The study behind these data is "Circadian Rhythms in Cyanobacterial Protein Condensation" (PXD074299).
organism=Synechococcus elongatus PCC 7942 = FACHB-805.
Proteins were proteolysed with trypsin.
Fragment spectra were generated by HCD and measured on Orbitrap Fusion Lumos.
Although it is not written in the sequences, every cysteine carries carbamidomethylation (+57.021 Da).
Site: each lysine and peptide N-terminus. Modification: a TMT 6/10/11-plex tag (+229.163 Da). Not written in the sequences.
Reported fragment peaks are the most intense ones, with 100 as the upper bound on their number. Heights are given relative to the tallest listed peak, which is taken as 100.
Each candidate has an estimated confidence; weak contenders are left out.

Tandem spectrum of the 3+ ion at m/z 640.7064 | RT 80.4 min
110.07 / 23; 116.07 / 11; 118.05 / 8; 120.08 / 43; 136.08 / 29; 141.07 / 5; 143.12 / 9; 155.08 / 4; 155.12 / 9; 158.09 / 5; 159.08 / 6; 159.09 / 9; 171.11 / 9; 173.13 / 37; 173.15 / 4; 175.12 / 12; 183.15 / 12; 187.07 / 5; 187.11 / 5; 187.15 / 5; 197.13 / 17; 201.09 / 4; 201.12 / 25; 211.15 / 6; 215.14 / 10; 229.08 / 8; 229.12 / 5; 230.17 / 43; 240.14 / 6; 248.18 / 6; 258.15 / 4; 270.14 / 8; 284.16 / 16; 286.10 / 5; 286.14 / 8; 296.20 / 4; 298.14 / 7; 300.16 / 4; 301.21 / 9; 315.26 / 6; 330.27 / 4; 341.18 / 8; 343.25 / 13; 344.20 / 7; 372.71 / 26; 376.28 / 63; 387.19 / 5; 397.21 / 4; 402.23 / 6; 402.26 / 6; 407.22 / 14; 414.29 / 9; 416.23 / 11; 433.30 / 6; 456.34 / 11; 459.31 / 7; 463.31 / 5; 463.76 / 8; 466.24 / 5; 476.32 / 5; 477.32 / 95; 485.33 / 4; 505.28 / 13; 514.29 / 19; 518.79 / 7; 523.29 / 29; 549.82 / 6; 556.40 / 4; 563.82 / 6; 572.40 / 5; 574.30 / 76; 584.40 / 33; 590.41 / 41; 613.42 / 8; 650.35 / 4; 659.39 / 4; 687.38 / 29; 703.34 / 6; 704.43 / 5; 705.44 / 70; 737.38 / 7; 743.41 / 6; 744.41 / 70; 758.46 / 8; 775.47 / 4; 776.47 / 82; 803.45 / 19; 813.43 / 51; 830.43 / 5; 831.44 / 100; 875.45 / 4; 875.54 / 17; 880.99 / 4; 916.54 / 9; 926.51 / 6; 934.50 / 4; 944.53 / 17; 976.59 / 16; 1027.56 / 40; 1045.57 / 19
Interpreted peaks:
ion	m/z
y1	376.28
y2	477.32
y3	590.41
y4	705.44
y5	776.47
y6	875.54
y7	976.59
b1	301.21
b2	402.26
b4	574.30
b5	687.38
b6	744.41
b7	831.44
b8	944.53
b9	1045.57
y2-H2O	459.31
y3-H2O	572.40
y5-H2O	758.46
b7-H2O	813.43
b8-H2O	926.51
b9-H2O	1027.56
a5	659.39
a7	803.45
a8	916.54
int(TG-H2O)	141.07
int(LG-CO)	143.12
int(TG)	159.08
int(LG)	171.11
int(SL-CO)	173.13
int(AD)	187.07
int(LT-CO)	187.15
int(LT-H2O)	197.13
int(SL)	201.12
int(LT)	215.14
int(DL)	229.12
int(LGS-H2O)	240.14
int(LGS)	258.15
int(GDL)	286.14
int(ADL)	300.16
int(TGDL)	387.19
tag ion	230.17
Interpretation: ATGDLGSLTVADLTK
Estimated confidence: almost certain
Modified residues: only the fixed ones
Monoisotopic mass: 1919.0981 Da
Precursor mass error: -0.4 ppm
Bonds covered: 13 of 14
Observed mass: 1919.097 Da
Order not shown by the fragments: G3-D4